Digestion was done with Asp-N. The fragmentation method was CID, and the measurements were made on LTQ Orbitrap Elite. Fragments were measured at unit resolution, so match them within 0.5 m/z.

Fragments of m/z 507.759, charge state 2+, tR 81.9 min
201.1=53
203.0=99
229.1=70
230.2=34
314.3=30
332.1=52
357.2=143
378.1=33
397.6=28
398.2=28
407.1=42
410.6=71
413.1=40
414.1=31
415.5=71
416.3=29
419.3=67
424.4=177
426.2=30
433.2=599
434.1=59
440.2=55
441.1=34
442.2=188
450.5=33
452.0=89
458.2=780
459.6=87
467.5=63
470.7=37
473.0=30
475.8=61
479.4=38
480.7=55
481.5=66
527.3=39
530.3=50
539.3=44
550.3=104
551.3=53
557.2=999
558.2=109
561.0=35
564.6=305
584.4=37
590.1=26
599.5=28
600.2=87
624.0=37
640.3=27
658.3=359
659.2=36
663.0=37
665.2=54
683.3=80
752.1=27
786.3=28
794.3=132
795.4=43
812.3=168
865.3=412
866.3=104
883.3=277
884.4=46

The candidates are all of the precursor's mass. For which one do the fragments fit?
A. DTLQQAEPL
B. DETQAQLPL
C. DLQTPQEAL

Choice C, DLQTPQEAL. Compare the matched b and y ions: 5 for A, 4 for B and 11 for C.

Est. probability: 99%
Annotation: 201.1 = a2, 203.0 = y2, 229.1 = b2, 332.1 = y3, 357.2 = b3, 440.2 = b4-H2O, 442.2 = y4-H2O, 458.2 = b4, 557.2 = y5, 558.2 = y5 M+1, 640.3 = y6-H2O, 658.3 = y6, 659.2 = y6 M+1, 665.2 = b6-H2O, 683.3 = b6, 786.3 = y7, 794.3 = b7-H2O, 812.3 = b7, 865.3 = b8-H2O, 883.3 = b8, 884.4 = b8 M+1